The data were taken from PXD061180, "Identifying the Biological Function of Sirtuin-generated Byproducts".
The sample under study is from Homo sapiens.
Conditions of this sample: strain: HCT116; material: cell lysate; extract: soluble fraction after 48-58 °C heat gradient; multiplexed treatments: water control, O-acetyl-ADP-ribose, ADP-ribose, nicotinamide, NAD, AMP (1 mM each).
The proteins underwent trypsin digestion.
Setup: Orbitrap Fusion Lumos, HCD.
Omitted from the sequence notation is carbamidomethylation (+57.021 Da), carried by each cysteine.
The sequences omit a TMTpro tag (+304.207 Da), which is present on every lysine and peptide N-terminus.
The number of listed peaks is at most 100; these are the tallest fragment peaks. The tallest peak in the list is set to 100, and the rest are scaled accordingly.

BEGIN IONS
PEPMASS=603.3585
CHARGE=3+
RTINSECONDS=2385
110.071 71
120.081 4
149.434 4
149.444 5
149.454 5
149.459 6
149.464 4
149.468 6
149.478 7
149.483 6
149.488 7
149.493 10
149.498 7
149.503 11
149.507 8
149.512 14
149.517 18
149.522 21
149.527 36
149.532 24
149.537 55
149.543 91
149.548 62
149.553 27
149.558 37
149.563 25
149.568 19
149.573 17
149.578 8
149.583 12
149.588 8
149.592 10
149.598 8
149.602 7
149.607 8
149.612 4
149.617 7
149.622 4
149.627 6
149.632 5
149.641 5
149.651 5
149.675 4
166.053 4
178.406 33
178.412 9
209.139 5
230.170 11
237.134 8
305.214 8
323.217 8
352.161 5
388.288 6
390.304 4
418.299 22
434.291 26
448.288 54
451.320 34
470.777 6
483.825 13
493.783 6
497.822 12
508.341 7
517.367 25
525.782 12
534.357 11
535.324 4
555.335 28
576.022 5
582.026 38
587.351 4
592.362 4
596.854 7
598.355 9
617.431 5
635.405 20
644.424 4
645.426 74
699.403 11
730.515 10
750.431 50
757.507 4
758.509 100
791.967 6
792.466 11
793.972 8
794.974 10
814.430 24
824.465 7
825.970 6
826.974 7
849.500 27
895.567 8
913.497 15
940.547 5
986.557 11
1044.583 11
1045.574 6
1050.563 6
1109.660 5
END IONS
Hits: {"LVQIHVDTM[Oxidation]K": "secure"}
Precursor error: +0.8 ppm
Backbone bonds with an ion: 9 of 9
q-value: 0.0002
Protein: Deoxynucleoside triphosphate triphosphohydrolase SAMHD1 (SAMHD1, Q9Y3Z3)
Location: 107-116
Organism: Homo sapiens
Measured neutral mass: 1807.054 Da
Order not shown by the fragments: none
Fragment assignments: 758.51 is b4 | 645.43 is b3 | 110.07 is imm H | 448.29 is b5(2+) | 750.43 is y4-CH4SO | 582.03 is p-CH4SO(3+) | 451.32 is y1 | 555.34 is b7(2+) | 849.50 is y5-CH4SO | 434.29 is y1-NH3 | 517.37 is b2 | 814.43 is y4 | 418.30 is b1 | 635.41 is y3-CH4SO | 913.50 is y5 | 497.82 is b6(2+) | 525.78 is y6(2+) | 534.36 is y2-CH4SO | 699.40 is y3 | 986.56 is y6-CH4SO | 730.52 is a4 | 598.36 is y2 | 305.21 is intact tag | 895.57 is b5 | 596.85 is b8-H2O(2+) | 1050.56 is y6 | 493.78 is y6-CH4SO(2+) | 617.43 is a3 | 352.16 is HVD internal | 1109.66 is b7 | 390.30 is a1